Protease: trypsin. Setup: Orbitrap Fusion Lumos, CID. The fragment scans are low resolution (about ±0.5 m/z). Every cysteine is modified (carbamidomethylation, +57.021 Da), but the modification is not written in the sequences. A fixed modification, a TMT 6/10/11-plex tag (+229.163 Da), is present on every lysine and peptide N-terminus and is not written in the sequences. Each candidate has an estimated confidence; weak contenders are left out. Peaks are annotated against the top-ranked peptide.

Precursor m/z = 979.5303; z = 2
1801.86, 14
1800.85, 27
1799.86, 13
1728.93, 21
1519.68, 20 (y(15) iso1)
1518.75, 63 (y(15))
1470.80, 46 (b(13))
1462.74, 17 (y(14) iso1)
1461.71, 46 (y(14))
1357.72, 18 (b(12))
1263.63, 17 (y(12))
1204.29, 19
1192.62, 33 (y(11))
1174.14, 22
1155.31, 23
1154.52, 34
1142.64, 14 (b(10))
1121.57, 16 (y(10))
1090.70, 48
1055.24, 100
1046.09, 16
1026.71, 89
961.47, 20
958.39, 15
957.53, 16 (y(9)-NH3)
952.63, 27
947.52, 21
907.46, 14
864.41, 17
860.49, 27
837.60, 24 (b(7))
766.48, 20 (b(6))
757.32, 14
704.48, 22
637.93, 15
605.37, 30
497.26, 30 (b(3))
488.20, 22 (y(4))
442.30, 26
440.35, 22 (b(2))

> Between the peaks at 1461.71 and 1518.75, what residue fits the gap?
That is a gap of 57.04, so it matches glycine (G) (residue mass 57.02).

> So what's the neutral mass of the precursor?
Applying (m/z − 1.00728) × 2 yields 1957.046 Da.

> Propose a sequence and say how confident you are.
PLGPTAAFSASQIPSER (99%)

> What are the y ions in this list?
y4, y10, y11, y12, y14 and y15.

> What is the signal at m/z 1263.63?
The peak at m/z 1263.63 comes from y(12), that is, the last 12 residues (AAFSASQIPSER), charge 1+.